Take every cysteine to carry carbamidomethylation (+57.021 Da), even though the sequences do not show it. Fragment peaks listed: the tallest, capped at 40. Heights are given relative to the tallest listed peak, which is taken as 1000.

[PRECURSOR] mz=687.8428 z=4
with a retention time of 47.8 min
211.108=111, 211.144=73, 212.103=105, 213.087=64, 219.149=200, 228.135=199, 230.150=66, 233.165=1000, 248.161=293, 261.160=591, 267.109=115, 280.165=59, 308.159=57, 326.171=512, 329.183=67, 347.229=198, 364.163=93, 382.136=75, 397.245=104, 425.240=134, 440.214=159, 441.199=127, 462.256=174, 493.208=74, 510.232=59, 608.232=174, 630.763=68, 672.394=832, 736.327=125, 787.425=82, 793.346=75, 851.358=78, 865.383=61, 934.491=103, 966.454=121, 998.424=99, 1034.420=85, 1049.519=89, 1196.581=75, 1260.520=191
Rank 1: LFVQTIDPEHEDKFDFDPLDVTK (high)
Elemental formula: C126H186N28O41
Error: +3.3 ppm
Backbone bonds with an ion: 10 of 22
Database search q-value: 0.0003
Neutral mass: 2747.342 Da
Order not shown by the fragments: L1-F2, V3-D7, P8-K13, P18-L19, T22-K23
Assigned peaks:
211.144 → int PL
213.087 → int DP
228.135 → int VQ
230.150 → y2-H2O+
233.165 → a2+
248.161 → y2+
261.160 → b2+
267.109 → int EH
326.171 → int IDP
329.183 → int VQT
347.229 → y3+
364.163 → int PEH
382.136 → int HED
425.240 → int PLDV
441.199 → int DPLD
462.256 → y4+
493.208 → int PEHE
510.232 → int HEDK
608.232 → int PEHED
672.394 → y6+
736.327 → int PEHEDK
787.425 → y7+
934.491 → y8+
966.454 → y16++
1049.519 → y9+
1196.581 → y10+

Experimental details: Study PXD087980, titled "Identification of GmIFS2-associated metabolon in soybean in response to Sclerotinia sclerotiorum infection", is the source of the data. Taxonomy: Glycine max. The digestion used trypsin. Spectra were acquired on Q Exactive.